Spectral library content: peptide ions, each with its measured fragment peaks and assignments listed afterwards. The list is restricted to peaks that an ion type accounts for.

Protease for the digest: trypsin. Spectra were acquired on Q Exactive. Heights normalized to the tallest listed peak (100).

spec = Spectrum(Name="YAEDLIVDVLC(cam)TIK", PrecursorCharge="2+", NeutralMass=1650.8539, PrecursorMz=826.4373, moz=[102.055, 129.103, 130.087, 136.076, 147.113, 173.093, 187.144, 199.181, 201.087, 201.124, 207.114, 213.160, 215.103, 215.139, 227.067, 227.176, 229.118, 235.109, 244.075, 245.077, 260.197, 262.085, 274.122, 314.172, 316.114, 328.188, 342.205, 357.159, 361.245, 364.150, 375.170, 427.256, 429.198, 441.270, 479.179, 521.281, 564.267, 592.263, 634.359, 733.428, 848.457, 947.527, 1060.609], ab=[6, 7, 7, 100, 14, 4, 3, 4, 9, 9, 59, 6, 8, 3, 5, 4, 11, 45, 3, 19, 5, 4, 3, 13, 29, 16, 7, 8, 11, 9, 4, 13, 10, 5, 17, 24, 12, 6, 16, 15, 19, 42, 17], ion=["imm E", "y(1)-H2O", "y(1)-NH3", "imm Y", "y(1)", "int AE-CO", "int TI-CO", "int LI-CO", "int AE", "int DL-CO", "a(2)", "int IV", "int VD", "int TI", "int ED-H2O", "int LI", "int DL", "b(2)", "int C(cam)T-H2O", "int ED", "y(2)", "int C(cam)T", "int LC(cam)", "int VDV", "int AED", "int IVD", "int DLI", "int LC(cam)T-H2O", "y(3)", "b(3)", "int LC(cam)T", "int IVDV", "int AEDL", "int DLIV", "b(4)", "y(4)", "a(5)", "b(5)", "y(5)", "y(6)", "y(7)", "y(8)", "y(9)"])
Confidence: 0.99

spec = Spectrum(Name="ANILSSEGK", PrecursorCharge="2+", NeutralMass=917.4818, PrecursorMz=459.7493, moz=[102.055, 129.102, 130.086, 147.113, 158.092, 169.061, 183.113, 186.088, 186.124, 187.107, 199.181, 200.140, 201.124, 204.135, 227.174, 228.134, 271.178, 274.103, 282.143, 299.171, 315.166, 333.177, 420.210, 489.232, 507.241, 602.310, 620.326, 733.406], ab=[8, 28, 12, 17, 12, 35, 3, 100, 10, 2, 4, 12, 3, 49, 4, 3, 4, 3, 3, 7, 17, 15, 25, 4, 71, 4, 53, 10], ion=["imm E", "y(1)-H2O", "y(1)-NH3", "y(1)", "a(2)", "b(2)-NH3", "int LS-H2O", "b(2)", "y(2)-H2O", "y(2)-NH3", "int IL-CO", "int NI-CO", "int LS", "y(2)", "int IL", "int NI", "a(3)", "int SEG", "b(3)-NH3", "b(3)", "y(3)-H2O", "y(3)", "y(4)", "y(5)-H2O", "y(5)", "y(6)-H2O", "y(6)", "y(7)"])
Confidence: 0.99

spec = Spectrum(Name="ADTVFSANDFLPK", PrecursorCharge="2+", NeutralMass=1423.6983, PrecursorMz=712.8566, moz=[120.081, 129.102, 130.087, 147.113, 159.077, 187.071, 244.166, 270.109, 288.120, 357.250, 369.179], ab=[100, 57, 18, 32, 10, 39, 90, 84, 56, 11, 17], ion=["imm F", "y(1)-H2O", "y(1)-NH3", "y(1)", "a(2)", "b(2)", "y(2)", "b(3)-H2O", "b(3)", "y(3)", "b(4)-H2O"])
Confidence: 0.99

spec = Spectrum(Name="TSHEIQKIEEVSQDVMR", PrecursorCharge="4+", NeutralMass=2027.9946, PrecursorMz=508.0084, moz=[101.070, 102.056, 104.053, 110.072, 158.093, 161.093, 175.119, 187.109, 215.103, 215.140, 225.099, 243.134, 259.093, 267.109, 289.134, 306.161, 308.134, 326.147, 372.176, 405.229, 412.718, 455.189, 520.257, 533.779, 568.272, 630.302, 631.288, 648.317, 696.334, 718.326, 735.346, 1195.589], ab=[28, 18, 14, 46, 19, 8, 80, 17, 6, 11, 11, 14, 9, 13, 29, 67, 10, 29, 6, 86, 7, 52, 100, 10, 37, 12, 66, 28, 47, 10, 19, 23], ion=["imm Q", "imm E", "imm M", "imm H", "y(1)-NH3", "a(2)", "y(1)", "int VS", "int DV", "int EI-CO", "int SH", "int EI", "int EE", "int HE", "y(2)-NH3", "y(2)", "b(3)-H2O", "b(3)", "int IEE", "y(3)", "b(7)++", "b(4)", "y(4)", "b(9)++", "b(5)", "y(5)-H2O", "y(5)-NH3", "y(5)", "b(6)", "y(6)-NH3", "y(6)", "b(10)"])
Confidence: 0.99